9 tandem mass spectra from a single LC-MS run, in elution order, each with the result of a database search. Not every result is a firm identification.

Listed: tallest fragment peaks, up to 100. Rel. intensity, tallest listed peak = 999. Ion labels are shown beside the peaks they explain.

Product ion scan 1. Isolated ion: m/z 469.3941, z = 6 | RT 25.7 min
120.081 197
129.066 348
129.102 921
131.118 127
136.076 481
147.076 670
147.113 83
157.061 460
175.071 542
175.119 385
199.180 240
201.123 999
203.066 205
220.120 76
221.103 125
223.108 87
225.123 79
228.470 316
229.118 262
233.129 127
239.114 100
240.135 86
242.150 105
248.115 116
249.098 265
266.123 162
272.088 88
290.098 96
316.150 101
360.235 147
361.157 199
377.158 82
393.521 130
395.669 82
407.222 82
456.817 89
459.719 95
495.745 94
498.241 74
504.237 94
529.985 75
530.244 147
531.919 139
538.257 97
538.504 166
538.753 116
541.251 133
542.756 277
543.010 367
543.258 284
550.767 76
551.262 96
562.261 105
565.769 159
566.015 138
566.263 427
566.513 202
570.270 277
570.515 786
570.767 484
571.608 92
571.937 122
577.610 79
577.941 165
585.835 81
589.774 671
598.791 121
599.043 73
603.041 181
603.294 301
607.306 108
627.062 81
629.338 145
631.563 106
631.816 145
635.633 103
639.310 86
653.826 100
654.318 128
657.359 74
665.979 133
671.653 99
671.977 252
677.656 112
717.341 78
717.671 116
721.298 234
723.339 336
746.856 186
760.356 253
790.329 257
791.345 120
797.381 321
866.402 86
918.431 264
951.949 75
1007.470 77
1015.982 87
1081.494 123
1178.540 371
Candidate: unidentified

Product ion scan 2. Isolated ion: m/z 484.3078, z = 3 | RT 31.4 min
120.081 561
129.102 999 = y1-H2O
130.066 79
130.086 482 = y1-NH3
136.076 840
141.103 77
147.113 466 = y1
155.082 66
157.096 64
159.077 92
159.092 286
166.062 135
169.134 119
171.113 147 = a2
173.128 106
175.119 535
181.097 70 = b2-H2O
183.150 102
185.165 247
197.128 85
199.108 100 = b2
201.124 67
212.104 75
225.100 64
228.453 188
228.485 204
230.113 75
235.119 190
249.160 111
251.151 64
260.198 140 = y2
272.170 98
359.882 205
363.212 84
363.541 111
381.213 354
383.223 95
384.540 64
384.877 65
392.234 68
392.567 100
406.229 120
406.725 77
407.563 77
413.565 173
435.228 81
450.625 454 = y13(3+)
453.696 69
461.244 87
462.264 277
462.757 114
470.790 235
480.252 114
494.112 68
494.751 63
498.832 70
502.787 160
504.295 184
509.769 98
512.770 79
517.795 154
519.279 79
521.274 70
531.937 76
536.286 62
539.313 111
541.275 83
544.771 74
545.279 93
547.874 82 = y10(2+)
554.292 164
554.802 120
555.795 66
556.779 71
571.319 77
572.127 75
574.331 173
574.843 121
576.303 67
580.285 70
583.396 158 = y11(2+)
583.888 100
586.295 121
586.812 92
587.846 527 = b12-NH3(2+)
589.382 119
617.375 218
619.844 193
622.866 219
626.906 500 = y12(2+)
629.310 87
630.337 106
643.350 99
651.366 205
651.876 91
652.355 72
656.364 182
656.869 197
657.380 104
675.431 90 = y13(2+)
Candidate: TPSAAAVRKPIVLK, medium

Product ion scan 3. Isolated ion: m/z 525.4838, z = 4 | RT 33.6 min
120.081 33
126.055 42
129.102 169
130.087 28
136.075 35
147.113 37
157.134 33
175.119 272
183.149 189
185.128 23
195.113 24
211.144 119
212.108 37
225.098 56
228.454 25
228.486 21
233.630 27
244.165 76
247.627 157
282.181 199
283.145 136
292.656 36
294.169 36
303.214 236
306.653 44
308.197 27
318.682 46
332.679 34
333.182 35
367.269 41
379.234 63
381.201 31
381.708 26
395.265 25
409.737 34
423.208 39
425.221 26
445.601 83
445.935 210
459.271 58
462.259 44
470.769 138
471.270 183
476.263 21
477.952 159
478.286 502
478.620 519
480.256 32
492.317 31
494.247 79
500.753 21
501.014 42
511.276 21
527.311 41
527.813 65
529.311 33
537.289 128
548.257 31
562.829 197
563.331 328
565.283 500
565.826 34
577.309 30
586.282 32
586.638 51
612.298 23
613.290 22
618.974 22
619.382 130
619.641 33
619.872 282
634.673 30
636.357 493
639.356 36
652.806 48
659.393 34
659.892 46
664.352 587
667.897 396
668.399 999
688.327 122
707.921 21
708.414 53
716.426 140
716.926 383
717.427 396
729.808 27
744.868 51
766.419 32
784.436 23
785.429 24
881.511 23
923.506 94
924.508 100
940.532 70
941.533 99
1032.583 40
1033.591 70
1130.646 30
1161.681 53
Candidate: no peptide assigned
A peptide near this m/z would explain some peaks: RHEAAVPPLAIPSARPEKR, charge 4, m/z 524.55; its peaks: 175.119 y1, 294.169 b2, 303.214 y2, 423.208 b3, 494.247 b4, 529.311 y4, 565.283 b5, 664.352 b6, 940.532 y8

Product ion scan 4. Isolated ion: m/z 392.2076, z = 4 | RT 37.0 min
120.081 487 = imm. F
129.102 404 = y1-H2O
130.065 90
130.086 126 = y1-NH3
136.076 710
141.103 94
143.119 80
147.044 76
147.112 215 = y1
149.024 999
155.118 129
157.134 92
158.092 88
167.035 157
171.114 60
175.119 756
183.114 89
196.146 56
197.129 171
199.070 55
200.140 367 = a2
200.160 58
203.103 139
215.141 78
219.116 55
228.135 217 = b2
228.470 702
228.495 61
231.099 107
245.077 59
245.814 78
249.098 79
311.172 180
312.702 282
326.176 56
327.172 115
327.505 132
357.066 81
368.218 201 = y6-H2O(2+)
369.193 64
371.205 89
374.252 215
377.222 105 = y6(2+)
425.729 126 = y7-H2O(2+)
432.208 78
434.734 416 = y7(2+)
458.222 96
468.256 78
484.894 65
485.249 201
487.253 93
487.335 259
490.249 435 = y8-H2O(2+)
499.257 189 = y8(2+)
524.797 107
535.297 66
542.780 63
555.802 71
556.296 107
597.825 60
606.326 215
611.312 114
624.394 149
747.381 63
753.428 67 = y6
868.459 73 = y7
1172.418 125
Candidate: NLGINGEDMSKFLK, low

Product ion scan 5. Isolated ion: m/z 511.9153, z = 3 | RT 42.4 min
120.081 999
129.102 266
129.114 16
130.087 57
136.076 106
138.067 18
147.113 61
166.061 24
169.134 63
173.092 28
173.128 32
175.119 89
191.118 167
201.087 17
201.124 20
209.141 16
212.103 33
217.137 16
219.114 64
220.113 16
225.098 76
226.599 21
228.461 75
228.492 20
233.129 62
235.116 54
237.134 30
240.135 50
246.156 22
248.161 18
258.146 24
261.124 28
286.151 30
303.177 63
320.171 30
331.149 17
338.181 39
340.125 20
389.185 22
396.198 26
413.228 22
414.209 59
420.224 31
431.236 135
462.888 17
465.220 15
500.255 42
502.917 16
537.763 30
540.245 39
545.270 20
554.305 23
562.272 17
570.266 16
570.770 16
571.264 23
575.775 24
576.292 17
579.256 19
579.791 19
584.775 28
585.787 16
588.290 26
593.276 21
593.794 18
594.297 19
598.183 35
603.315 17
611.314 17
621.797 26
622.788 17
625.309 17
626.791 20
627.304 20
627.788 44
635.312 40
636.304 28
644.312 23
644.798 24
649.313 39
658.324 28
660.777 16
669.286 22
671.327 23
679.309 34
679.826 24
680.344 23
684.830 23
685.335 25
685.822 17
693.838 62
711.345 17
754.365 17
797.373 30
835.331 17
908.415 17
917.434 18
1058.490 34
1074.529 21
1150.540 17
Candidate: none found

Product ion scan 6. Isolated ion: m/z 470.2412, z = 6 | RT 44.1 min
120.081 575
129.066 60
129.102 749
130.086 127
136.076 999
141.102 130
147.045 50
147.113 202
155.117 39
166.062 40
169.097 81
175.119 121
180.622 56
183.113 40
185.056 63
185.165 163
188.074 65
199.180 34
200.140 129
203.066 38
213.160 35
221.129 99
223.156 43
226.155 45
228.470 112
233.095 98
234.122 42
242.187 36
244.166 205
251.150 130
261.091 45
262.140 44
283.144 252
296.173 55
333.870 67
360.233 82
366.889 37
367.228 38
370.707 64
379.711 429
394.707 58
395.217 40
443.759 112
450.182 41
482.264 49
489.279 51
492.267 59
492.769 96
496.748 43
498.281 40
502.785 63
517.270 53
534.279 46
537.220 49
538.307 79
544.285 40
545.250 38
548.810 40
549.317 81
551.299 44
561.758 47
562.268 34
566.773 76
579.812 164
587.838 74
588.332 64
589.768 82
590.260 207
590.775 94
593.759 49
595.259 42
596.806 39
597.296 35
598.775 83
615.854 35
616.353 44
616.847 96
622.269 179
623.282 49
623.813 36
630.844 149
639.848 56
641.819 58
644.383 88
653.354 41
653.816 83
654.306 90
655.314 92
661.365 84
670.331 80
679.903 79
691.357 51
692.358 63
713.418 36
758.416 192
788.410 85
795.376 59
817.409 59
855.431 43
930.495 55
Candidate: unidentified

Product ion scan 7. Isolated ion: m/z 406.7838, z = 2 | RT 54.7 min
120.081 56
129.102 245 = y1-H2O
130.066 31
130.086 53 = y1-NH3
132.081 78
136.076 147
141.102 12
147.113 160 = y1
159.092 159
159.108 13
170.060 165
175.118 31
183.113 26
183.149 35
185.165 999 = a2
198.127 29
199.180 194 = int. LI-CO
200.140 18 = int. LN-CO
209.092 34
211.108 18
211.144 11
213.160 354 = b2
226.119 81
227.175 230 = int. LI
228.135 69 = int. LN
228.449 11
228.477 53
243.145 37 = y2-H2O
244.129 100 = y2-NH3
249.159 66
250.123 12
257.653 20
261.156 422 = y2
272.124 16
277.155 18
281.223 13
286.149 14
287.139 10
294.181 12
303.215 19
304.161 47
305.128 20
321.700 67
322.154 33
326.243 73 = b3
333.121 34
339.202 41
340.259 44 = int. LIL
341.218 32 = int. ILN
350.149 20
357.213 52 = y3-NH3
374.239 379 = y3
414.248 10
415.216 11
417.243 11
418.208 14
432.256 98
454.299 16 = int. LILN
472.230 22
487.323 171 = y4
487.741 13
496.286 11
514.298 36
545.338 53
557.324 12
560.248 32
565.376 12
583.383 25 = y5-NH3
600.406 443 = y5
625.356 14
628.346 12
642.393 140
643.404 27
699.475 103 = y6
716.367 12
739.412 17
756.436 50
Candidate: LVLILNK, fairly high
Precursor mass error: -0.1 ppm; Bonds covered: 6 of 6
Probably mixed in: WYLNPLERK, charge 3, m/z 406.89; its peaks: 303.215 y2, 350.149 b2, 432.256 y3, 545.338 y4, 642.393 y5, 756.436 y6

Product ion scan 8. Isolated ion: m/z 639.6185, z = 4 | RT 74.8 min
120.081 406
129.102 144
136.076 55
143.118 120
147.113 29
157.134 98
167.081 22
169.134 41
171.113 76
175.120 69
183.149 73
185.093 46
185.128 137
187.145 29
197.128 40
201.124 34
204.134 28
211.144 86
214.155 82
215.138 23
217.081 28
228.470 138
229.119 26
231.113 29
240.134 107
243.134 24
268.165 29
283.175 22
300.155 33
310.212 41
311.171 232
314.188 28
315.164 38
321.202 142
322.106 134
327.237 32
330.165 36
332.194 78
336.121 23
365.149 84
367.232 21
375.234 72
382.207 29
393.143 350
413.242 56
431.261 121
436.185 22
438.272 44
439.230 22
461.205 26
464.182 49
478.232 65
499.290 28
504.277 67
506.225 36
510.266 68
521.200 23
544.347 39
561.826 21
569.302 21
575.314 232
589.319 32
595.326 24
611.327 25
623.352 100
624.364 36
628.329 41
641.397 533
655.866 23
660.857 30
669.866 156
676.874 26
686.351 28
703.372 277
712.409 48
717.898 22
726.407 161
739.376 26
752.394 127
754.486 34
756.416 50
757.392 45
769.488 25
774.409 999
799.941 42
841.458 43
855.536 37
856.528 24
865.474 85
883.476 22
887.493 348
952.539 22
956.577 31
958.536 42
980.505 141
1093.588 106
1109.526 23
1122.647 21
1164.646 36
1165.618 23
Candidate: unassigned

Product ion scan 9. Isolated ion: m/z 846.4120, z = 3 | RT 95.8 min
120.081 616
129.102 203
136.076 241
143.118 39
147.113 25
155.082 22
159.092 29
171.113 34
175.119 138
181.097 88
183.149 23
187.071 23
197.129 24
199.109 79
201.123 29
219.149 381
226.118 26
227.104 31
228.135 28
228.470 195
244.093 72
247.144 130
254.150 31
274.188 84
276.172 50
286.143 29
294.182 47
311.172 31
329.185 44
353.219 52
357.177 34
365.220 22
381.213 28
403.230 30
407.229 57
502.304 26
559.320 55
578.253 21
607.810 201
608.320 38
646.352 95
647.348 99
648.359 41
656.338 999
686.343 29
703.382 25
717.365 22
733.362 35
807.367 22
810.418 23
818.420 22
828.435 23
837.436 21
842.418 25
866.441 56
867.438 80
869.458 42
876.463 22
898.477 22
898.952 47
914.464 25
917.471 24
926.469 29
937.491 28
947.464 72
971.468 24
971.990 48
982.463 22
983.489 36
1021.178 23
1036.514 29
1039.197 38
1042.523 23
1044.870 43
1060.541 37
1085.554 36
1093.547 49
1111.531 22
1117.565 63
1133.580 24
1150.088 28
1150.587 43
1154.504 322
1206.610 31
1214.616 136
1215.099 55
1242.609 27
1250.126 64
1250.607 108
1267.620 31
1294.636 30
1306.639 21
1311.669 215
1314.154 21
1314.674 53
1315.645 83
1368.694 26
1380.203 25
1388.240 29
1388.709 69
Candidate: unidentified

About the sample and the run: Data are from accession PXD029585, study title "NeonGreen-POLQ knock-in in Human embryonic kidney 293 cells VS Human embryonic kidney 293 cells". Material from Homo sapiens was analysed. Recorded for this sample: strain: HEK-293T; material: nuclear extract; extract: mNeonGreen-Trap immunoprecipitation. Cleavage enzyme: trypsin. For these measurements the instrument was Orbitrap Exploris 480 and fragmentation was done by HCD.